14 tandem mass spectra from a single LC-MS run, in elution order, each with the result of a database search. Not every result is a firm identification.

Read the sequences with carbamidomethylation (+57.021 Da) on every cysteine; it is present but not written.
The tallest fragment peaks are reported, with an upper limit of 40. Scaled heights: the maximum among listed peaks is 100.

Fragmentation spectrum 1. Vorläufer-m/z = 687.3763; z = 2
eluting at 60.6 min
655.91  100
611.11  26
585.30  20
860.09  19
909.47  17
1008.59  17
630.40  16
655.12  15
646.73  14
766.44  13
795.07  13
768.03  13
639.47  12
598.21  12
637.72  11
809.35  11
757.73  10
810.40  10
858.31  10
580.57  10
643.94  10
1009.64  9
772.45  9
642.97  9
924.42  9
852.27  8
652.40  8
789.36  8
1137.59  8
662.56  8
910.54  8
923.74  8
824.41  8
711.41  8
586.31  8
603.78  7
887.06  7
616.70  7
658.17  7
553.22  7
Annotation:
y7: 789.36
y10++ +TLR: 580.57
b5: 585.30
b8 +PKV: 909.47
b9 +V: 1008.59
b10 +E: 1137.59
b5 M+1: 586.31
b8 M+1: 910.54
b9 M+1: 1009.64
Ranking:
  DVTLRPKVVEM[Oxidation]A, 99%
Share of listed intensity explained: 20%
Protein's organism: Schizosaccharomyces pombe

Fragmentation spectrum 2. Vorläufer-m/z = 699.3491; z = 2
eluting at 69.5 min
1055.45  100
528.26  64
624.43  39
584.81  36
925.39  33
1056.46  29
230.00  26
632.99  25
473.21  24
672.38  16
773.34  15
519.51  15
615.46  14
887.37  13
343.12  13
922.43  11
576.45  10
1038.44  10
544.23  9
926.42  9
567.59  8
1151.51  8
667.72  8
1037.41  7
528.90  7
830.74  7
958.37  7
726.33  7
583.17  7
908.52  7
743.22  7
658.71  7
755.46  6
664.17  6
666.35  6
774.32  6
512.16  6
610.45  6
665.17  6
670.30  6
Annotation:
y4: 473.21
y5 +A: 544.23
y6 +K: 672.38
y7 +T: 773.34
y8 +N: 887.37
y9 +A: 958.37
y10 +P: 1055.45
y10++: 528.26
y11++ +L: 584.81
b2 +DN: 230.00
b3 +L: 343.12
b7: 726.33
b9 +KA: 925.39
y7-H2O: 755.46
y10-H2O: 1037.41
y10-NH3: 1038.44
b9-NH3: 908.52
b12++ or y12-H2O++: 632.99
y7 M+1: 774.32
b9 M+1: 926.42
y10 M+1: 1056.46
Ranking:
  DNLPANTKAPELD, 99%
Share of listed intensity explained: 72%
Protein's organism: Schizosaccharomyces pombe

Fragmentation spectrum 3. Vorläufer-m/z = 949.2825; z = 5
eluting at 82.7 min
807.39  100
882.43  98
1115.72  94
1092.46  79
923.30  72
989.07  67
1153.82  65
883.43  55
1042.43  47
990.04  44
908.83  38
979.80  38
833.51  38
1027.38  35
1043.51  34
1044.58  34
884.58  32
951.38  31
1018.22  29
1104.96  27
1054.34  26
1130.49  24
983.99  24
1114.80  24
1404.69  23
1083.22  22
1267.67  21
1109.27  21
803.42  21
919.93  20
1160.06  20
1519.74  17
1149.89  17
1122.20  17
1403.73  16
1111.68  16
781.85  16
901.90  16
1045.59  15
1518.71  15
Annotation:
y7: 882.43
y8 +C: 1042.43
y10 +PK: 1267.67
y17++: 1018.22
b12: 1403.73
b13 +D: 1518.71
b19++: 1160.06
b28+++: 1092.46
b29+++ +N: 1130.49
y7 M+1: 883.43
y8 M+1: 1043.51
b13 M+1: 1519.74
Ranking:
  DPVLQVRTFSYPDTHRHRLGANFEQIPVNSPKCPVFNYSR, 90%
Share of listed intensity explained: 31%
Protein's organism: Schizosaccharomyces pombe

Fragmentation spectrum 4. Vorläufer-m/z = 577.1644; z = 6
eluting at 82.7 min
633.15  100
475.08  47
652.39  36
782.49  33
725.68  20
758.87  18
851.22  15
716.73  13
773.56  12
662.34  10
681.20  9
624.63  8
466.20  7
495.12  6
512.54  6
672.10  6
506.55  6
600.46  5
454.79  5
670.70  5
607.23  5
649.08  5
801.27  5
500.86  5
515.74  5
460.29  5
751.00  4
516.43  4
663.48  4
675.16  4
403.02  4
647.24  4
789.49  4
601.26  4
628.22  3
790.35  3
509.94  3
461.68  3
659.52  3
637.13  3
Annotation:
y5: 460.29
y7 +TT: 662.34
y19+++: 633.15
b13++: 725.68
y7 M+1: 663.48
Ranking:
  DSPKPPKDRITLTLPVVTHAQAIAFVTTGAGKK, 90%
Share of listed intensity explained: 31%
Protein's organism: Schizosaccharomyces pombe

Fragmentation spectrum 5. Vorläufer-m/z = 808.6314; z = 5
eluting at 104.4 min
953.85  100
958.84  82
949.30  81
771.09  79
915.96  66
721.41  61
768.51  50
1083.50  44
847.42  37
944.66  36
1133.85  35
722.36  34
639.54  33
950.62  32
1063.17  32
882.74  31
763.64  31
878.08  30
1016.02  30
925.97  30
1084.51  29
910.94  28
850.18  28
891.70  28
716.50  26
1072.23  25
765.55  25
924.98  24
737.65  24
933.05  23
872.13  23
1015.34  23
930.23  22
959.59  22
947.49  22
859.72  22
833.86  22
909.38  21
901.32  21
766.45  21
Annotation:
y6: 721.41
y10: 1083.50
y19++: 1015.34
y20++ +I: 1072.23
b18++: 949.30
y6 M+1: 722.36
y10 M+1: 1084.51
Ranking:
  DIISSATLSKKPIIVGSWINPGTHIDLVGGFTPHMHEA, 60%

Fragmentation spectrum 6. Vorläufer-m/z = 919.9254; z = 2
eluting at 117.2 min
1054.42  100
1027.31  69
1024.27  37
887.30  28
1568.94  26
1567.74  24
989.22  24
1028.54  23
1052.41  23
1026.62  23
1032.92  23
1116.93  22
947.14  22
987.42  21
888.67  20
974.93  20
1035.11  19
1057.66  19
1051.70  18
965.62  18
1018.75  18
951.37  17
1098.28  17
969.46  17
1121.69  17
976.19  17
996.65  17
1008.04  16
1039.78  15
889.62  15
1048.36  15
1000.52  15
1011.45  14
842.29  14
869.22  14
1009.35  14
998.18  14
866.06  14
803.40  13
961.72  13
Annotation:
y7: 888.67
b8: 951.37
b13: 1567.74
y8-NH3: 1000.52
Ranking:
  DVDSLEYELECTLPR, 60%

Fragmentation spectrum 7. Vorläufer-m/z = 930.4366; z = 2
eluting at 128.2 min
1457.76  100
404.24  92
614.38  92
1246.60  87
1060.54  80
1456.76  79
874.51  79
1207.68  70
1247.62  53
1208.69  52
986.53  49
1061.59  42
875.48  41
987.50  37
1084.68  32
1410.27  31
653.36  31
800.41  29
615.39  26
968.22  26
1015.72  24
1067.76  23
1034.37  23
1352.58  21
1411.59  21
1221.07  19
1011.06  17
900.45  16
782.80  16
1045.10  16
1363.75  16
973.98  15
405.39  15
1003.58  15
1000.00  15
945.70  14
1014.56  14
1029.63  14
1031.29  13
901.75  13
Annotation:
y3 +PKC: 404.24
y5 +PL: 614.38
y7 +PY: 874.51
y8 +E: 1003.58
y9 +G: 1060.54
y10 +F: 1207.68
y12 +GV: 1363.75
b6: 653.36
b7 +F: 800.41
b9 +GE: 986.53
b11 +PY: 1246.60
b13 +PL: 1456.76
y3 M+1: 405.39
y5 M+1: 615.39
y7 M+1: 875.48
b9 M+1: 987.50
y9 M+1: 1061.59
y10 M+1: 1208.69
b11 M+1: 1247.62
Ranking:
  DFFSGVFGEPYPLPKC, 90%
Share of listed intensity explained: 67%
Protein's organism: Schizosaccharomyces pombe

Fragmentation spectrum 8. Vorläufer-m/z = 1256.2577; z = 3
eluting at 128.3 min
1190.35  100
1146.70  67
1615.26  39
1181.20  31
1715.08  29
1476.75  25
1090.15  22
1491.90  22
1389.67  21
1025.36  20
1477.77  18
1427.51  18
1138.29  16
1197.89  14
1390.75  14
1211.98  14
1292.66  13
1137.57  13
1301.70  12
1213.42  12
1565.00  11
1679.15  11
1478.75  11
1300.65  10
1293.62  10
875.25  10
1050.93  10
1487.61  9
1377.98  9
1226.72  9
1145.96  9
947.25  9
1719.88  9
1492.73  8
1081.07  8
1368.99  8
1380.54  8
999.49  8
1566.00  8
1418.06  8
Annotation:
y12: 1389.67
y13 +S: 1476.75
b15++: 875.25
b17++ +GS: 947.25
b19++ +GV: 1025.36
b21++ +EL: 1145.96
b28++: 1565.00
b32+++: 1197.89
y11 or b11: 1292.66
b30++ or y31-H2O++: 1679.15
y12 M+1: 1390.75
y13 M+1: 1477.77
Ranking:
  DNYLKEACNAIKEAQGSGVELSPDYVEFVEAYSA, 60%

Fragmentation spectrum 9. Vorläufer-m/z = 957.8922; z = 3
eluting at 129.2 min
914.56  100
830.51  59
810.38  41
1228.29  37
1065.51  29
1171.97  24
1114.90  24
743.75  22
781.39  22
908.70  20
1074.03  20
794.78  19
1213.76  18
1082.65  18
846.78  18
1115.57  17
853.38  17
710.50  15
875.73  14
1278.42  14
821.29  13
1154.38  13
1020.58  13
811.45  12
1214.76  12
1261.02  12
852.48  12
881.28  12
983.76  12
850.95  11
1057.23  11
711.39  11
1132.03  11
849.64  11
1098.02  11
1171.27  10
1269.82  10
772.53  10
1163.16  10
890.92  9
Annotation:
y11: 1213.76
y23++: 1261.02
b7: 810.38
b9 +PI: 1020.58
b14++: 794.78
b19++: 1065.51
b20++ +V: 1114.90
b21++ +L: 1171.27
b23++ +LT: 1278.42
b25+++ +NA: 914.56
b20+++ or y7: 743.75
b7 M+1: 811.45
y11 M+1: 1214.76
Ranking:
  DVHTEEVPIKVKLVAPPLYVLLTNAL, 90%
Share of listed intensity explained: 42%
Protein's organism: Schizosaccharomyces pombe

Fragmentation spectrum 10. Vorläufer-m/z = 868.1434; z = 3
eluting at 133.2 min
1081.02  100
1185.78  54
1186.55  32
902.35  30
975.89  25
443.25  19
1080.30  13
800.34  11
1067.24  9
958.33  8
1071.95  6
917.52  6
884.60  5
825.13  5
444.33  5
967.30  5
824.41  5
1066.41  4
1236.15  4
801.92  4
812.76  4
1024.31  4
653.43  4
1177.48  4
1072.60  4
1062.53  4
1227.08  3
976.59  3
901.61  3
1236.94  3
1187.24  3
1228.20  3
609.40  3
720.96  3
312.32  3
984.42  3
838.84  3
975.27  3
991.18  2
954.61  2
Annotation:
y4: 443.25
y6 +PI: 653.43
y7 +F: 800.34
b16++: 902.35
b17++ +F: 975.89
b18++ +P: 1024.31
b19++ +I: 1081.02
b21++ +PI: 1185.78
b22++ +T: 1236.15
y4 M+1: 444.33
Ranking:
  DYLNVVENLRLSTGEVFPIPITL, 90%
Share of listed intensity explained: 62%
Protein's organism: Schizosaccharomyces pombe

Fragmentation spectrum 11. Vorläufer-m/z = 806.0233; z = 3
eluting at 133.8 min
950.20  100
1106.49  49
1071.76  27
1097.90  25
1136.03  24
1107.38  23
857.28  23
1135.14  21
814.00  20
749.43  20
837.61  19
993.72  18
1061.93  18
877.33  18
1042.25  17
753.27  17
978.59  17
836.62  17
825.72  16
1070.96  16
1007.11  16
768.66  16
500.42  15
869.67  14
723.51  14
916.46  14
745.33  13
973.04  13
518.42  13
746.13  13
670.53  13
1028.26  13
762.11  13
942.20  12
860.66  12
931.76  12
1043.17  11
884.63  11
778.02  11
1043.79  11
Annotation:
b5: 500.42
b14++: 670.53
b17++ +QFG: 836.62
b19++ +NL: 950.20
b20++ +G: 978.59
b21++ +G: 1007.11
b23++ +AG: 1070.96
b24++ +A: 1106.49
b25++ +G: 1135.14
y9 or b8: 745.33
Ranking:
  DLSALGGMGGMDFSQFGNLGGAGAGE, 60%

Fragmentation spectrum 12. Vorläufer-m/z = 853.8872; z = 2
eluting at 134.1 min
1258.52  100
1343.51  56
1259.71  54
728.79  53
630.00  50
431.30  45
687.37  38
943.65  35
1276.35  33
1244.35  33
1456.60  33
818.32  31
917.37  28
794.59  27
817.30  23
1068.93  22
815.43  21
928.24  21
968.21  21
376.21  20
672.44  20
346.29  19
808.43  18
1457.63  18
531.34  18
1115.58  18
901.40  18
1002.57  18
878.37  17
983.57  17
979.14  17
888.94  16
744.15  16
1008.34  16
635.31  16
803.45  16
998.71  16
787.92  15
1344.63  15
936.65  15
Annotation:
y11: 1276.35
b4: 431.30
b8: 901.40
b9 +T: 1002.57
b10 +L: 1115.58
b11 +E: 1244.35
b12 +V: 1343.51
b13 +L: 1456.60
y8-H2O: 917.37
b12 M+1: 1344.63
b13 M+1: 1457.63
Ranking:
  DSLDPEDETLEVLMT, 99%
Share of listed intensity explained: 29%
Protein's organism: Schizosaccharomyces pombe

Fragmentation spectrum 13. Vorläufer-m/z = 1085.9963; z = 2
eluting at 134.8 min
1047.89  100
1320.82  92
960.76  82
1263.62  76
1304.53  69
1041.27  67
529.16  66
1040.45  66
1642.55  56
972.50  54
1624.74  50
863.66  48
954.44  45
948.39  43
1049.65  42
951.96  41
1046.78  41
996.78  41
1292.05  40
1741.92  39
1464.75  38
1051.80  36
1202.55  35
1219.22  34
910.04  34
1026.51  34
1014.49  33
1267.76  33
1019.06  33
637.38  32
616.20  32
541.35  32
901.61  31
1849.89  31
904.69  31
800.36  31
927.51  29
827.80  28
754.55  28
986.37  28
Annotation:
y16: 1642.55
y17 +V: 1741.92
b6: 529.16
b14: 1304.53
b19: 1849.89
Ranking:
  DAATAVCGSGPAFVATMIEAMT, 60%

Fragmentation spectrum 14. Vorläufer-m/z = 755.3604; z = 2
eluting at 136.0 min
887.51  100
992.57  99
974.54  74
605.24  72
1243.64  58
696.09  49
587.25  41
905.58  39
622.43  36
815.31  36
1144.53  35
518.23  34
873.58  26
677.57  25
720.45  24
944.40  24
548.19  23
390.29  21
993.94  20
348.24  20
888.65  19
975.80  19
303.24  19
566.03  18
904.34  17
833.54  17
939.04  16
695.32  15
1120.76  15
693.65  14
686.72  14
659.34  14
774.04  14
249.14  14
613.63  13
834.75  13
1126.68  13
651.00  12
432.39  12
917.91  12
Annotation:
y6: 695.32
y8 +PI: 905.58
y9 +S: 992.57
y10 +Q: 1120.76
b2 +[Acetyl]-ME: 303.24
b3 +S: 390.29
b4 +Q: 518.23
b5 +S: 605.24
b7 +PI: 815.31
b8 +E: 944.40
b10 +SI: 1144.53
b11 +V: 1243.64
y2-H2O: 249.14
y3-H2O: 348.24
b5-H2O: 587.25
Ranking:
  [Acetyl]-MESQSPIESIVFT, 99%
Share of listed intensity explained: 47%
Protein's organism: Schizosaccharomyces pombe

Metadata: The sample was sourced from Schizosaccharomyces pombe OY26. Cells lysed in RIPA with protease inhibitors, short in-gel run on 4-12% Bis-Tris gel, reduction/alkylation, in-gel digestion (AspN or GluC, 16 h), C18 StageTip desalting; nanoLC C18 110 min gradient, Orbitrap Elite, top-20 CID in ion trap. The sample: strain: oy26; material: whole cell lysate; extract: in-gel digest with AspN. Digestion protease: Asp-N. Instrument: LTQ Orbitrap Elite; fragmentation: CID. Expect fragment mass errors of up to 0.5 m/z.